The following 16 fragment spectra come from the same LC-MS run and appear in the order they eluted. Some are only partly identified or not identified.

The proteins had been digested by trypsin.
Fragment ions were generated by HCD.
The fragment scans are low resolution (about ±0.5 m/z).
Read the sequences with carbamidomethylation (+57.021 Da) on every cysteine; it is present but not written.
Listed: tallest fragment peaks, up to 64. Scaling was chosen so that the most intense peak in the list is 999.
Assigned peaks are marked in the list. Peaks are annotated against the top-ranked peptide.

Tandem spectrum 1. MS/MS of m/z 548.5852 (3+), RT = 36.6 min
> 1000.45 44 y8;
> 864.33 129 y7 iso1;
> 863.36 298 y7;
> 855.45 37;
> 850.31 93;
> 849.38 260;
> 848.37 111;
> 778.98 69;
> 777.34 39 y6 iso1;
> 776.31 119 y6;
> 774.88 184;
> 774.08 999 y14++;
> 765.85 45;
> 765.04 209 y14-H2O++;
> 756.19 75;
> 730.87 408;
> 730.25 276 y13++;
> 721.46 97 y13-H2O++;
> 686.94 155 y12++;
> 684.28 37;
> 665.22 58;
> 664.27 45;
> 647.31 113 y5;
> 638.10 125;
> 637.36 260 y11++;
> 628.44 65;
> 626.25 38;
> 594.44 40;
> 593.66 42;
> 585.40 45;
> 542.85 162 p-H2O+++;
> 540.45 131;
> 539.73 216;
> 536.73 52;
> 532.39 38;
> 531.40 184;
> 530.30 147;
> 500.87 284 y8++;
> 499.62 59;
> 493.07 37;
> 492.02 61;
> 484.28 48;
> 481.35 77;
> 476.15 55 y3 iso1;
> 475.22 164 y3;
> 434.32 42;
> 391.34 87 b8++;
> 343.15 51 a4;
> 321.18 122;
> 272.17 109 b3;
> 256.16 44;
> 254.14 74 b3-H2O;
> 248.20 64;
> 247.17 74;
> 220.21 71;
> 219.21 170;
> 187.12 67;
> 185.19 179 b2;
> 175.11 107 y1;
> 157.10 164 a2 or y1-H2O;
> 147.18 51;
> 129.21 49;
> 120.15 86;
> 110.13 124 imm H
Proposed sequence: PSSVSSVHSEGDYHR, probability 99%
Elemental formula: C68H102N22O26 | Explained intensity: 54% | Cleavages seen: 10 of 14 | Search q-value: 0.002 | Source protein: Nuclear receptor corepressor 1 (Ncor1, Q60974) | Order not shown by the fragments: S5-V7, G11-D12, Y13-H14

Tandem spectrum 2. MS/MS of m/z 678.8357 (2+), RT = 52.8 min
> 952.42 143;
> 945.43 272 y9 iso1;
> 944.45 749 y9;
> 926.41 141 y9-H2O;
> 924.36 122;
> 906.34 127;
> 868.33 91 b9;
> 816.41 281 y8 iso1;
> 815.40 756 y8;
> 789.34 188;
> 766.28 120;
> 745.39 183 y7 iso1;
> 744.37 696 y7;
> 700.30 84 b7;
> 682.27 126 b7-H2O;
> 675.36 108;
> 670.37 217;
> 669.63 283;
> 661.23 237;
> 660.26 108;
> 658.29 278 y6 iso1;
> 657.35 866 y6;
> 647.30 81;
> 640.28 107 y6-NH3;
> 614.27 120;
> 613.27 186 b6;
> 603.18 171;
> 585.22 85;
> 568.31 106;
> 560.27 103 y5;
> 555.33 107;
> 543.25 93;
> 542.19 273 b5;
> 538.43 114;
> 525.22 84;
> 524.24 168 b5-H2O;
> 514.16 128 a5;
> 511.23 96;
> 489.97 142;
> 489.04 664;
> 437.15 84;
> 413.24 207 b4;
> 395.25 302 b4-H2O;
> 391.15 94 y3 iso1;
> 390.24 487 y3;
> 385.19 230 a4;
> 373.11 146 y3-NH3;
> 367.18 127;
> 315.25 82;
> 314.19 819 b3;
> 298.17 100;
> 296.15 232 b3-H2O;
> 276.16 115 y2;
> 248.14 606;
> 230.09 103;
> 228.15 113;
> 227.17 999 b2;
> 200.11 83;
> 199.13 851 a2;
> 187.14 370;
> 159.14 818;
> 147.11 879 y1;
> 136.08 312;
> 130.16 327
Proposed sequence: PESVEASPAVNEK, probability 99%
Elemental formula: C57H93N15O23 | Explained intensity: 62% | Cleavages seen: 11 of 12 | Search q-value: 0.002 | Source protein: Histone-lysine N-methyltransferase SETD5 (Setd5, Q5XJV7) | Cleavage: one end was not made by the enzyme | Order not shown by the fragments: P1-E2

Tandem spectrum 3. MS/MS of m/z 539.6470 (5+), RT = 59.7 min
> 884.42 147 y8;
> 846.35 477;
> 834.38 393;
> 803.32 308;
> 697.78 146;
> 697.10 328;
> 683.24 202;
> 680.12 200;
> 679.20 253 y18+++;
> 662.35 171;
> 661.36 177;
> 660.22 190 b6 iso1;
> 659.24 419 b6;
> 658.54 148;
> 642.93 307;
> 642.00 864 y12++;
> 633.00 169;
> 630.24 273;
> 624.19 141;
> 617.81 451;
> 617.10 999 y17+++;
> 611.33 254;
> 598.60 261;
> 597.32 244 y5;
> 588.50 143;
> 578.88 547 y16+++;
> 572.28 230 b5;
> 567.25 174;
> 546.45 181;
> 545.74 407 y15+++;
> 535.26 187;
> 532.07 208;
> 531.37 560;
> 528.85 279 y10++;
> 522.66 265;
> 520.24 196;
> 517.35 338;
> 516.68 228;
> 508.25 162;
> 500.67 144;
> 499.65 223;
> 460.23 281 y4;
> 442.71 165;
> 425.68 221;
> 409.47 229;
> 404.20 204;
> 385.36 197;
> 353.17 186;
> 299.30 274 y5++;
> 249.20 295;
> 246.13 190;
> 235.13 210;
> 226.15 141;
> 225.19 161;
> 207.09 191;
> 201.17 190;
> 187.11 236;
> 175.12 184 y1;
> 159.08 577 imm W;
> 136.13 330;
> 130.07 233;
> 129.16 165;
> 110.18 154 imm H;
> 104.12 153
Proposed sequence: KPECGSWDVSHQPETADTAHGVER picked at isotope +1, probability 99%
Elemental formula: C112H169N35O41S | Explained intensity: 35% | Cleavages seen: 11 of 23 | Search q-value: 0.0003 | Order not shown by the fragments: K1-G5, S10-Q12, P13-E14, T15-A16, D17-A19, G21-E23

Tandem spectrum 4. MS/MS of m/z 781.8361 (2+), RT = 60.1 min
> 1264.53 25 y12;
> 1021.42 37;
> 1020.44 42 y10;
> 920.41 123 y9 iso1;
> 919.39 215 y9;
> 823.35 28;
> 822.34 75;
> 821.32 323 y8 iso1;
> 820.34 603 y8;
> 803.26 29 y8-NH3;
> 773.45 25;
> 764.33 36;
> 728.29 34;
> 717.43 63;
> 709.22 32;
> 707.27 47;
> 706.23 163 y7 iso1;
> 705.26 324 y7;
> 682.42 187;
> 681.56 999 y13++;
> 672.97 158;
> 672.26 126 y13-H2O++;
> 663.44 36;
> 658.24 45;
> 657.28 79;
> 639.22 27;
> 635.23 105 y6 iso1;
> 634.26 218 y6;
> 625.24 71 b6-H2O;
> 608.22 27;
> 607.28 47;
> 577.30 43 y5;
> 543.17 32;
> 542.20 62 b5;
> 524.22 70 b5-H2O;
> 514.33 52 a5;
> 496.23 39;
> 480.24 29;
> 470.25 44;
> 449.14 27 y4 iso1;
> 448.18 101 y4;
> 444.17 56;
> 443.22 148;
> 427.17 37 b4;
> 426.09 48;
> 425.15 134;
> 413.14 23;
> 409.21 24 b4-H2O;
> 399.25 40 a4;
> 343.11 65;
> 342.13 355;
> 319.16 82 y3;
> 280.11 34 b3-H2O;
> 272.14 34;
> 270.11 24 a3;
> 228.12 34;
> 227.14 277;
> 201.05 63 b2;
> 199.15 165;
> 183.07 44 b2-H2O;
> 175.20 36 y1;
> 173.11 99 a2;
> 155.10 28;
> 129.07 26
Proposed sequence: EAPEDTVDAGEEGSR picked at isotope +1, probability 99%
Elemental formula: C61H96N18O30 | Explained intensity: 63% | Cleavages seen: 12 of 14 | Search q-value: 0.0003 | Order not shown by the fragments: E1-A2, G13-S14

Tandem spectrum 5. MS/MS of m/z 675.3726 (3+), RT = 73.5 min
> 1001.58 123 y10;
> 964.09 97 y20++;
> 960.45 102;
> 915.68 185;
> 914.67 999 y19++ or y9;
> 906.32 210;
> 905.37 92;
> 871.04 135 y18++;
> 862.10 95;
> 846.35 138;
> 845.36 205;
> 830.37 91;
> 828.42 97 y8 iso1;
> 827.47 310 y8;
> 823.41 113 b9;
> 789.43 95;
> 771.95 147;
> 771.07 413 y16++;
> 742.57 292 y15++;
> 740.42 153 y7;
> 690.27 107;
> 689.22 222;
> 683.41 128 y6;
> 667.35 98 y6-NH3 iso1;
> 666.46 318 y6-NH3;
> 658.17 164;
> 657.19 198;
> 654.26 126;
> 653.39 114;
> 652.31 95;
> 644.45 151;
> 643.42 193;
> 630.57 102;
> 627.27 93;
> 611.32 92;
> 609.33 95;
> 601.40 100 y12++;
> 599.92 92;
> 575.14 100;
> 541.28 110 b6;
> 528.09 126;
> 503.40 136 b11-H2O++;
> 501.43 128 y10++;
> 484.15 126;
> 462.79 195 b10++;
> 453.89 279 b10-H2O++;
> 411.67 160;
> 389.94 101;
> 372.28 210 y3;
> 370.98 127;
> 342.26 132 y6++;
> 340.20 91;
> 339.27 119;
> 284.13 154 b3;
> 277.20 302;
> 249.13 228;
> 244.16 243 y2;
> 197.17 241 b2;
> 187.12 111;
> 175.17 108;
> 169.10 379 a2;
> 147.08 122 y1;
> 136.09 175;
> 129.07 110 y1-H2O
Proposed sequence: PVSSLGPGQTVSSSGPTIKPK, probability 99%
Elemental formula: C88H150N24O30 | Explained intensity: 53% | Cleavages seen: 14 of 20 | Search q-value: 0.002 | Order not shown by the fragments: S4-L5, P7-Q9, P16-I18

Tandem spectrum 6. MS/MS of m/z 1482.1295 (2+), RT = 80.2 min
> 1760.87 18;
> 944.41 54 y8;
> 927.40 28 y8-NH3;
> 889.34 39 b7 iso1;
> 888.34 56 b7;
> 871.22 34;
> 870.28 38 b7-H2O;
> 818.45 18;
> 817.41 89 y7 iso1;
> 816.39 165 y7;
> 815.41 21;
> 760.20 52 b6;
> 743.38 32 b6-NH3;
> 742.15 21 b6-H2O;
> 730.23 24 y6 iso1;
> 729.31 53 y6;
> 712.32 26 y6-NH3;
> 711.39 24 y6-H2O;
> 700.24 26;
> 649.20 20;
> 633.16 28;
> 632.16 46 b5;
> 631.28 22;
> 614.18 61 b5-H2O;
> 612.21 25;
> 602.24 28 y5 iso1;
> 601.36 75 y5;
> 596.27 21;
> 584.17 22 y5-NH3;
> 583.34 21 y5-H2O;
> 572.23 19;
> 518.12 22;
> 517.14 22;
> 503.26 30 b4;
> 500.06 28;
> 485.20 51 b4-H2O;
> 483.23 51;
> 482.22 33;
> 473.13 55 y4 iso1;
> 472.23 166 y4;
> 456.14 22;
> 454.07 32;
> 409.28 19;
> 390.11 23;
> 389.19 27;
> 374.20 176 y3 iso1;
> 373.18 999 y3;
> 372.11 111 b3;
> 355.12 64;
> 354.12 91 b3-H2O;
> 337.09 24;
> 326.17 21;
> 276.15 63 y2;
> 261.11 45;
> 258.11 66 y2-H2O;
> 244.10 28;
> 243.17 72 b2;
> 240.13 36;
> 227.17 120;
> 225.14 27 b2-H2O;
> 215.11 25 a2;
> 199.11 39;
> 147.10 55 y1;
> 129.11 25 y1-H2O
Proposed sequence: ELEMEQQNEASEENNDQQSQEVPEK picked at isotope +1, probability 98%
Elemental formula: C117H184N34O54S | Explained intensity: 76% | Cleavages seen: 14 of 24 | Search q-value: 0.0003 | Order not shown by the fragments: E1-L2, N8-Q17

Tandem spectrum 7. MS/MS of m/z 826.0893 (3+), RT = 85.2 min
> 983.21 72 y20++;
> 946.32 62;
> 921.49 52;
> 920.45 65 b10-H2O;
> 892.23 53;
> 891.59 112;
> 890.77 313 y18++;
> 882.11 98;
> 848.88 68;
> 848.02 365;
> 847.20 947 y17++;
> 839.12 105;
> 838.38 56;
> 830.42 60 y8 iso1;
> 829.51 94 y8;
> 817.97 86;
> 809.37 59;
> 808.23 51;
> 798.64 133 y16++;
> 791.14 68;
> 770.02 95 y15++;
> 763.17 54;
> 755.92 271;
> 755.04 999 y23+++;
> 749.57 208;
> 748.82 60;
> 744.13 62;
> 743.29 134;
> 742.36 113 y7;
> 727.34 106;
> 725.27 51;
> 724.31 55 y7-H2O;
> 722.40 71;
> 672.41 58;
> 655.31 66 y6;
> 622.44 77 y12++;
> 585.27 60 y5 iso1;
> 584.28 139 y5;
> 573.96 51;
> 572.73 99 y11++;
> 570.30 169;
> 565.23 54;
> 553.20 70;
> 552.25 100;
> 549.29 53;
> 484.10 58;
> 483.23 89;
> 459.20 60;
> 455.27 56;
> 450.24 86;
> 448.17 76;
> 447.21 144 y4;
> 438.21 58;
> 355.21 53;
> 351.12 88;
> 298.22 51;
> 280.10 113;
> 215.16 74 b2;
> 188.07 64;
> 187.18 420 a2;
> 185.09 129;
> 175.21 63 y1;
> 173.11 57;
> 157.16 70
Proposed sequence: TIPSLGQSPGPVVVSNNSSAHGSQR, probability 99%
Elemental formula: C103H170N34O37 | Explained intensity: 51% | Cleavages seen: 14 of 24 | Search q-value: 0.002 | Cleavage: one end was not made by the enzyme | Order not shown by the fragments: T1-I2, P3-L5, G6-Q7, P11-V13, S15-N17, G22-Q24

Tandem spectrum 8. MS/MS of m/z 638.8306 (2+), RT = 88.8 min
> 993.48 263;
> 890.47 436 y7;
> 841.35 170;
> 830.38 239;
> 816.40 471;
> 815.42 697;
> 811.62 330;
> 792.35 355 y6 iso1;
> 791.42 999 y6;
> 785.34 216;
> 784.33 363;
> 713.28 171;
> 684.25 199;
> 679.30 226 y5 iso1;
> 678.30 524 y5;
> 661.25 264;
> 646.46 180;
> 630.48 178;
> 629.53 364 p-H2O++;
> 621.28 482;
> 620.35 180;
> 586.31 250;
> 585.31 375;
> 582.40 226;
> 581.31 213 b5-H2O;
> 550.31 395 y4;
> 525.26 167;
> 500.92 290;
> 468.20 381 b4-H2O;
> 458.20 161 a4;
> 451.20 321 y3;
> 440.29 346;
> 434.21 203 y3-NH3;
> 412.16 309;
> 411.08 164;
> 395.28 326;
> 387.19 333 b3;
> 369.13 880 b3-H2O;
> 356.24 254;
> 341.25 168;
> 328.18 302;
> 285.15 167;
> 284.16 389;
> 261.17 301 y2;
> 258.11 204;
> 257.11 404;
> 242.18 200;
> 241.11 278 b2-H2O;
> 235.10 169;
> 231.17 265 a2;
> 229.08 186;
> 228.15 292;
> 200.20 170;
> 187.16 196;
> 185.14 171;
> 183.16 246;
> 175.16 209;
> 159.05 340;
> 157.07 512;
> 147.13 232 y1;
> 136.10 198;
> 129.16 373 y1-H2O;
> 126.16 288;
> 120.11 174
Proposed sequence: EEQVIQVW[Trp->Kynurenin]NK, probability 90%
Elemental formula: C56H89N15O19 | Explained intensity: 37% | Cleavages seen: 7 of 9 | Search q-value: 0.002 | Order not shown by the fragments: E1-Q3

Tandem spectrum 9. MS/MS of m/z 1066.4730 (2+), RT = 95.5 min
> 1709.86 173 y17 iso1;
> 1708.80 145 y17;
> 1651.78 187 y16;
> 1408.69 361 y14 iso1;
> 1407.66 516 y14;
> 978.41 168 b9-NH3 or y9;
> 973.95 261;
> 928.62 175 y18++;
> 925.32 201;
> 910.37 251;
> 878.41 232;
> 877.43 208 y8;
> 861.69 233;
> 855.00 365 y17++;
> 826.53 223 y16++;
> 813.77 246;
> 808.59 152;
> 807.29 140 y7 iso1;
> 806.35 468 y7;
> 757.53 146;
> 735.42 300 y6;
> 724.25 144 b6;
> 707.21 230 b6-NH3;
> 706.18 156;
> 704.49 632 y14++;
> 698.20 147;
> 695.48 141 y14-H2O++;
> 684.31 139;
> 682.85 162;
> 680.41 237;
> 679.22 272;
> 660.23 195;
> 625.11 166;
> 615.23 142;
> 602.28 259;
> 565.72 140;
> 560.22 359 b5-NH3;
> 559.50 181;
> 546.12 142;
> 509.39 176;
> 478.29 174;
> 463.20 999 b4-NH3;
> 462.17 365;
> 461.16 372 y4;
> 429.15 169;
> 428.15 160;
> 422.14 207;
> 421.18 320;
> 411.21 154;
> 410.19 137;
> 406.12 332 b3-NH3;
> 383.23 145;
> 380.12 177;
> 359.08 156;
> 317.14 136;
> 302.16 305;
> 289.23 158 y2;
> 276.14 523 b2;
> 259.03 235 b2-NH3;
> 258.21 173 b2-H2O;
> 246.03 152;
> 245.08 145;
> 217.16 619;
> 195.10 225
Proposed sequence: QM[Oxidation]FGPFPSSSATAACNATNR picked at isotope +1, probability 99%
Elemental formula: C88H135N27O31S2 | Explained intensity: 49% | Cleavages seen: 9 of 19 | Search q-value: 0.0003 | Order not shown by the fragments: Q1-M2, P5-F6, P7-T12, C15-N16, A17-T18, N19-R20

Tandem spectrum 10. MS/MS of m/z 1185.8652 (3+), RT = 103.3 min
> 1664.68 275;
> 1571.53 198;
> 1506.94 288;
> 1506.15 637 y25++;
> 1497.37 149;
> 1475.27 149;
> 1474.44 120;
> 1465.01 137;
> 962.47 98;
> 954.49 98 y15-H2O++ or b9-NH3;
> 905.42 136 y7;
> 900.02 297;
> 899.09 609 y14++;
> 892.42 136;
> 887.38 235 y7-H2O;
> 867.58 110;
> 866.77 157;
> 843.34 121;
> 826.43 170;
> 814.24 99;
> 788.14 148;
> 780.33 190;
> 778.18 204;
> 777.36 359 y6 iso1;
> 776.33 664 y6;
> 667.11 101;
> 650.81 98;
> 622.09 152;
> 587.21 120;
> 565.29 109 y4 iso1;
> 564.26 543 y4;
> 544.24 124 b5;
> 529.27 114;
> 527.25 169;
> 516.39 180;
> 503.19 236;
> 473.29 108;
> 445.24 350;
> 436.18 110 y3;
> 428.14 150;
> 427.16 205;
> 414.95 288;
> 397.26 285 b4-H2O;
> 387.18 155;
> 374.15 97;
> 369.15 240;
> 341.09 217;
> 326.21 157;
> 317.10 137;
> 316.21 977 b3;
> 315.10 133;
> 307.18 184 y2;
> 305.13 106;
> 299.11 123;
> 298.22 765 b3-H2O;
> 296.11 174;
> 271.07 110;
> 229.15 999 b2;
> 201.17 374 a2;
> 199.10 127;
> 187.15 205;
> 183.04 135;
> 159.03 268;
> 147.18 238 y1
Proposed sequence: VESVEPSENEASKELEPEM[Oxidation]EFEIEPDKECK picked at isotope +2, probability 90%
Elemental formula: C149H233N35O61S2 | Explained intensity: 49% | Cleavages seen: 10 of 29 | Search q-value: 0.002 | Order not shown by the fragments: V1-E2, V4-E5, P6-E16, P17-I23, P25-D26

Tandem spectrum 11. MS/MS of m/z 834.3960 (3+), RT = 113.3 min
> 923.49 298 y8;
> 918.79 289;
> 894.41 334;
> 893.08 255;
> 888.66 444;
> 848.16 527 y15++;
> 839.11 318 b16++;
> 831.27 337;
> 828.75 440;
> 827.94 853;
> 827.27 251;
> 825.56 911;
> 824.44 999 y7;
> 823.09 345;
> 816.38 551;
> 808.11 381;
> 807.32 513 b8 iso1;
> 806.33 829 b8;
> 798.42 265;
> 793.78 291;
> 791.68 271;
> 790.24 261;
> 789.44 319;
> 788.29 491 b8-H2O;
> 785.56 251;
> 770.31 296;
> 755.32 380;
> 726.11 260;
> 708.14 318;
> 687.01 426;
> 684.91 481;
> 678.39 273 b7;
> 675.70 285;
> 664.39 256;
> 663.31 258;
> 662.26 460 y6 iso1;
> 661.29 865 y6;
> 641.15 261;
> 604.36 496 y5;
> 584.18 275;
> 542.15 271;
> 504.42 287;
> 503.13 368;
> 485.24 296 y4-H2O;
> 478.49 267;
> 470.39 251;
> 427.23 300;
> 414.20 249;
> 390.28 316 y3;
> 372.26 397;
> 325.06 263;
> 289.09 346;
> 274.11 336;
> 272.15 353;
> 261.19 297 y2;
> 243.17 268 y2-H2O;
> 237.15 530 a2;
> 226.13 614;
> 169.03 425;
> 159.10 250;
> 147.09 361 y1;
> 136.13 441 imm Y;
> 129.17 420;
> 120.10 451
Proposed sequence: TYDGPGSQPVICQSSVYGTLENK picked at isotope +1, probability 90%
Elemental formula: C107H166N28O39S | Explained intensity: 34% | Cleavages seen: 9 of 22 | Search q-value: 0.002 | Order not shown by the fragments: T1-S7, P9-S15, T19-L20

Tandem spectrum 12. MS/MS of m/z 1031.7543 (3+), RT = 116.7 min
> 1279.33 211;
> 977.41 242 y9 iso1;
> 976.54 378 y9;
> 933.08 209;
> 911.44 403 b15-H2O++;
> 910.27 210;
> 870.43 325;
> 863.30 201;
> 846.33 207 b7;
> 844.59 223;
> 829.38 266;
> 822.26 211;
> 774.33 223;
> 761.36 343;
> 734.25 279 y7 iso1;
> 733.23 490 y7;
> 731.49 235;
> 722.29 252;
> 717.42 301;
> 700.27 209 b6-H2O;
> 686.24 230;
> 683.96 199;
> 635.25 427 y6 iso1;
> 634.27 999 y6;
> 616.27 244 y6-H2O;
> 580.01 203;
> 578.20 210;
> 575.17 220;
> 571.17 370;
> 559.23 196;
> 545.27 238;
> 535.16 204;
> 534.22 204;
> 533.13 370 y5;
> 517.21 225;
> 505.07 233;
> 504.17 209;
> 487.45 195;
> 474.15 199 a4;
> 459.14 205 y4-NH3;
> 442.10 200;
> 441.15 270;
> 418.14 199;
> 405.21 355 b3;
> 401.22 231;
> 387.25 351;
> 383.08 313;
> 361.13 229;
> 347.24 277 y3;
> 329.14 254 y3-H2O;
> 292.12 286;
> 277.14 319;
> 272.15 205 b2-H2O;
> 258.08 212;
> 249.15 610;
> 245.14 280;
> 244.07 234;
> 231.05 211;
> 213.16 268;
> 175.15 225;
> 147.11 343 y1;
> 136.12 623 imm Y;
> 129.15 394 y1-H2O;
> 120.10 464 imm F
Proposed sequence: ECDPDTQEDQNFICSYNNEVTGEEAK picked at isotope +1, probability 90%
Elemental formula: C125H186N34O54S2 | Explained intensity: 41% | Cleavages seen: 8 of 25 | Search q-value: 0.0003 | Order not shown by the fragments: E1-D3, P4-Q7, E8-N17, N18-E19, G22-E23, E24-A25

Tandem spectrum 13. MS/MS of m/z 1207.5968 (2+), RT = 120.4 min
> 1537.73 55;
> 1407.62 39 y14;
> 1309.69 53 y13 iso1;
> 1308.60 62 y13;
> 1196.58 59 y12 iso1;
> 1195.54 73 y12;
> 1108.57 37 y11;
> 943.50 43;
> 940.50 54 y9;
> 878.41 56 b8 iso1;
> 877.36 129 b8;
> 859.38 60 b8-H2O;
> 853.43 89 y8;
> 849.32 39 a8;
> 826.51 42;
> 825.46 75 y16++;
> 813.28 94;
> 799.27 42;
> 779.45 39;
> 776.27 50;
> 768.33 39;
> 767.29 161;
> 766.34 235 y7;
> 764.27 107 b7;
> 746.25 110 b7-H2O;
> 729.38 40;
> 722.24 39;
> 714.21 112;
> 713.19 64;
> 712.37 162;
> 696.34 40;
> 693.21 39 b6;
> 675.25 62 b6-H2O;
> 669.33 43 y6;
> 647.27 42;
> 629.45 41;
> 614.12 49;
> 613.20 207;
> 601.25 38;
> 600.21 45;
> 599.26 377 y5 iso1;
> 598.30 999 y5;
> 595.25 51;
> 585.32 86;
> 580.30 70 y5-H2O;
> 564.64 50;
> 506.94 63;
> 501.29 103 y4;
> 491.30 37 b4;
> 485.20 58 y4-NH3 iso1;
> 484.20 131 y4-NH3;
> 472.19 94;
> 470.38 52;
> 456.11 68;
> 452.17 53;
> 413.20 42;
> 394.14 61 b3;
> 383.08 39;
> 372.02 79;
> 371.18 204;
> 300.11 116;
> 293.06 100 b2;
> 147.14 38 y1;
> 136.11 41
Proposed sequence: YETPSDAIEVISPASSPAPPQEK picked at isotope +1, probability 99%
Elemental formula: C106H165N25O39 | Explained intensity: 58% | Cleavages seen: 17 of 22 | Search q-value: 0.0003 | Order not shown by the fragments: Y1-E2, S5-D6, P13-A14, P20-E22

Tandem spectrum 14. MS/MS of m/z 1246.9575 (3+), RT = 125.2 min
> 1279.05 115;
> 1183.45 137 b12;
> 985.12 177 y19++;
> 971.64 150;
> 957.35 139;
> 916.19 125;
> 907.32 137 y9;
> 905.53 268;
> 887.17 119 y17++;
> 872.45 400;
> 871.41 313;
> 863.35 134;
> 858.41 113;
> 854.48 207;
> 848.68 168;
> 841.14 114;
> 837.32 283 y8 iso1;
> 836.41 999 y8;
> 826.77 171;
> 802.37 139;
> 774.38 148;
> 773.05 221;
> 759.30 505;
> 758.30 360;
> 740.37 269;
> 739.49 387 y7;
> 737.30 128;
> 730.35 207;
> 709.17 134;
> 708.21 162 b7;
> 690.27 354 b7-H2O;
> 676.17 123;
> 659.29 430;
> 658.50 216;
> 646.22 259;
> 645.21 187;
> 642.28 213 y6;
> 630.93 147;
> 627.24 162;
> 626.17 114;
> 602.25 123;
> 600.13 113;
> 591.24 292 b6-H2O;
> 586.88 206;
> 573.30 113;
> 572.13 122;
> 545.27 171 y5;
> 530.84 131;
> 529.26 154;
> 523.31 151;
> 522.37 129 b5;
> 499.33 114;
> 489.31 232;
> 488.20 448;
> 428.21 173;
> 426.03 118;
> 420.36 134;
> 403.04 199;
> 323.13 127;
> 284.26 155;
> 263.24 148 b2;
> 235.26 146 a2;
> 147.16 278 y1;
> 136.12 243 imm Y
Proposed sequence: YVSATSVTSTSVTTAIAEPVSAAPCLHEAPPPPVDSK picked at isotope +1, probability 90%
Elemental formula: C163H261N41O57S | Explained intensity: 33% | Cleavages seen: 12 of 36 | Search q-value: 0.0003 | Order not shown by the fragments: Y1-V2, S3-T5, S6-V7, T8-V12, T13-E18, P19-V20, S21-E28, P33-S36

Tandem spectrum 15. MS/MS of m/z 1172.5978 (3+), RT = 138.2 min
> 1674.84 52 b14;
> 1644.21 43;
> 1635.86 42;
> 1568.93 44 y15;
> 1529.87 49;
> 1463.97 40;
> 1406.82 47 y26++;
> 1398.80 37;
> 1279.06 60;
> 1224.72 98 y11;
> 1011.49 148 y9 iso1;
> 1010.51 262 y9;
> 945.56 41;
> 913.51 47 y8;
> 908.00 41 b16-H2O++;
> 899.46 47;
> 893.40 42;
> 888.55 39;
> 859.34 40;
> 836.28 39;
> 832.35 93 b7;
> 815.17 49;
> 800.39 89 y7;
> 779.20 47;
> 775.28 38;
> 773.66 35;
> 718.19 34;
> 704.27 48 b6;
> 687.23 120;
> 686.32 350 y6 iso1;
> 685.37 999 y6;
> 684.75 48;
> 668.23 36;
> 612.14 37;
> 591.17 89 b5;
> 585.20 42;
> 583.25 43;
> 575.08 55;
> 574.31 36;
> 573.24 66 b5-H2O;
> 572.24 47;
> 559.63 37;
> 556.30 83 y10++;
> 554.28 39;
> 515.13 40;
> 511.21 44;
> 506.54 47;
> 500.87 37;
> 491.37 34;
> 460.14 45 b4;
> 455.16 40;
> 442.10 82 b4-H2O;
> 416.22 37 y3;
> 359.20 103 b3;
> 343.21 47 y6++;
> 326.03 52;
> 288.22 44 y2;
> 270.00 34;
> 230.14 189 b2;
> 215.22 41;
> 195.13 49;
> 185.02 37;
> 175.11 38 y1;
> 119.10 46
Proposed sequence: TQETMLQQRPSVFQGTN[Deamidated]GTSVITPLDPTAQLR, probability 95%
Elemental formula: C150H247N43O52S | Explained intensity: 64% | Cleavages seen: 17 of 31 | Order not shown by the fragments: T1-Q2, Q8-Q14, G15-N17, G18-V21, P27-A29

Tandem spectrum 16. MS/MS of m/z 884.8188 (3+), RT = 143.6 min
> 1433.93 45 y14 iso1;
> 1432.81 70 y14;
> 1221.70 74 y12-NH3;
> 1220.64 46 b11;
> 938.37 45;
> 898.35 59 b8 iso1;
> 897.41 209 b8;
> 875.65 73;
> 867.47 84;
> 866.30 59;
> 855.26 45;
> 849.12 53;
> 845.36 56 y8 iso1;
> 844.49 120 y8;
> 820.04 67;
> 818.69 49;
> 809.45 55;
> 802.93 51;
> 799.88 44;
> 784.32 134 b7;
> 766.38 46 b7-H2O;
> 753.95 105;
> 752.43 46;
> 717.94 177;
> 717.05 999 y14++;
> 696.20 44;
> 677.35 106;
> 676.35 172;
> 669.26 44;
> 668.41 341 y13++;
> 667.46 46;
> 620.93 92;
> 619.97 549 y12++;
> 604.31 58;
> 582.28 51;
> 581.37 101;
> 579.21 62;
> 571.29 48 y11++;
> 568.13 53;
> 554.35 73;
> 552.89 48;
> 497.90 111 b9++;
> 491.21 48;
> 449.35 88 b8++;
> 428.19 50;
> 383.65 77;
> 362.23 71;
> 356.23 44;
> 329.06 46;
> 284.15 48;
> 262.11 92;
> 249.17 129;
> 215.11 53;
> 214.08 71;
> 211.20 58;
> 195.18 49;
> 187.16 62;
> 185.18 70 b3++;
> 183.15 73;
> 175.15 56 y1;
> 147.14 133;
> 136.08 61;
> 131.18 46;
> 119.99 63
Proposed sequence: RN[Deamidated]PNATELPLLPPPPSLPTIGAETR, probability 50%; or RNPN[Deamidated]ATELPLLPPPPSLPTIGAETR, probability 40%